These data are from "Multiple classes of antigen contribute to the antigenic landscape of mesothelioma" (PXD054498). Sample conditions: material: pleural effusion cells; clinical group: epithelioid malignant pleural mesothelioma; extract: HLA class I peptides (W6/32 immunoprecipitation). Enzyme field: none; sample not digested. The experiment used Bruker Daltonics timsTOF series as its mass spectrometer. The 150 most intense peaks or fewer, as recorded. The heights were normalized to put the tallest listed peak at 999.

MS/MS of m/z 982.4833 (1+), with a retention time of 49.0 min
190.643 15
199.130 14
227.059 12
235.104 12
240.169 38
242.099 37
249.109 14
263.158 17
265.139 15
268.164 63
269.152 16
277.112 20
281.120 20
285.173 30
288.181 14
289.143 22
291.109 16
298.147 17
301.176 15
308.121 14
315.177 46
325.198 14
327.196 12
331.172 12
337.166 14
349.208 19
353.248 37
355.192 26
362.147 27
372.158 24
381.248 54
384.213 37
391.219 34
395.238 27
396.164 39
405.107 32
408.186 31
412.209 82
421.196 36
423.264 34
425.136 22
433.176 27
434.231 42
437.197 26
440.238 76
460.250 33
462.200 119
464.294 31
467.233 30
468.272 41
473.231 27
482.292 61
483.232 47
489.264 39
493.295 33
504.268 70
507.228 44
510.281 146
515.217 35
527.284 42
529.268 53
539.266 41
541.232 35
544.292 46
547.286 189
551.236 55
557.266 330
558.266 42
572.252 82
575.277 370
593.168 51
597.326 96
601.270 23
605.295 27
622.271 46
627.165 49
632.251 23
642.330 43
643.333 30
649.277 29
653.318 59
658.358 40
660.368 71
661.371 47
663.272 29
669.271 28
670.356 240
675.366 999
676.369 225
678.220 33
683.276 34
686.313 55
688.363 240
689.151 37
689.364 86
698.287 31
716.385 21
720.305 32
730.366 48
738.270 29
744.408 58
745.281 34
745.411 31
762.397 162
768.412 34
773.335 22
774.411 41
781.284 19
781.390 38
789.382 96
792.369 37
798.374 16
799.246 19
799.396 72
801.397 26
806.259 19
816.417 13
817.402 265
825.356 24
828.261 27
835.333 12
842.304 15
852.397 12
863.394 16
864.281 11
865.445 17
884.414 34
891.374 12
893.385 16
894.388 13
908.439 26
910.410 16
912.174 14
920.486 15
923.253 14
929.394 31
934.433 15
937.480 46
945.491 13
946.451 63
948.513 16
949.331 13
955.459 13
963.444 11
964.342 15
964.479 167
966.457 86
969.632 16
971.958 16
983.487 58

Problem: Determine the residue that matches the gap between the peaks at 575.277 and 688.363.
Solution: The distance between the peaks is 113.086, which fits the residue mass of leucine or isoleucine (L/I), 113.084.

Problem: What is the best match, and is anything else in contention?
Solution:
  YGSPGILEF (confidence 0.99)

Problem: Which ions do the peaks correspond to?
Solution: 675.366: y6 | 762.397: y7 | 308.121: b3 | 575.277: b6 | 688.363: b7 | 817.402: b8 | 277.112: y2-H2O | 557.266: b6-H2O | 670.356: b7-H2O | 799.396: b8-H2O | 547.286: a6 | 660.368: a7 | 964.479: prec-H2O | 268.164: internal-PGI | 355.192: internal-SPGI | 381.248: internal-PGIL | 510.281: internal-PGILE | 558.266: b6-H2O 13C | 661.371: a7 13C | 676.369: y6 13C | 689.364: b7 13C

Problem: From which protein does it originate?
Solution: Cytoplasmic FMR1-interacting protein 1 (CYFIP1, Q7L576), residues 967 to 975 (not unique: other genes encoding it, 1).

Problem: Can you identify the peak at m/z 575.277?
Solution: The annotation at m/z 575.277 is b6, which stands for the first 6 residues (YGSPGI), charge 1+.

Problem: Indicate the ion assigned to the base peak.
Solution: m/z 675.366 is labelled y6, which refers to the last 6 residues (PGILEF), charge 1+.